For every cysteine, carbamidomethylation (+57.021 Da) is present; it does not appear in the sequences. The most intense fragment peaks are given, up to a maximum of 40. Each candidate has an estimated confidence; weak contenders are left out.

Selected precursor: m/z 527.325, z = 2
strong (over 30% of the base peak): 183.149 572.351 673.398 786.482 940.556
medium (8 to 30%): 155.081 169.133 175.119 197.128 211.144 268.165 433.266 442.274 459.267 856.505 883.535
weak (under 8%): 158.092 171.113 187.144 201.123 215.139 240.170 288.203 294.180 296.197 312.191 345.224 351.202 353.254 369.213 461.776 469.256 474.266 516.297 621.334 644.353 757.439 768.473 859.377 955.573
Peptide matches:
1) IGPLTINAVR - 99%
Explained intensity: 83%
Bond coverage: 8 of 9
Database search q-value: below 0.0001
Protein: Peptidoglycan binding domain protein (SPO3488, Q5LMS4)
Residues the ladder does not order: A8-V9
Fragment matches:
y6 673.398
PL-CO internal 183.149
y7 786.482
y5 572.351
y9 940.556
y4 459.267
y1 175.119
GP internal 155.081
y8²⁺ 442.274
PL internal 211.144
y8-H2O²⁺ 433.266
b3 268.165
LT-H2O internal 197.128
y8 883.535
LT-CO internal 187.144
PLT internal 312.191
b2 171.113
a3 240.170
LT internal 215.139
y3 345.224
PLT-H2O internal 294.180
y9-H2O²⁺ 461.776
y7-H2O 768.473
y1-NH3 158.092
GPLT internal 369.213

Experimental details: Species listed for the study: Alteromonas macleodii and Ruegeria pomeroyi DSS-3. Experimental condition: strain: DSS-3; material: cells; medium: acetate. The digestion used trypsin. Instrument for these spectra: Orbitrap Fusion.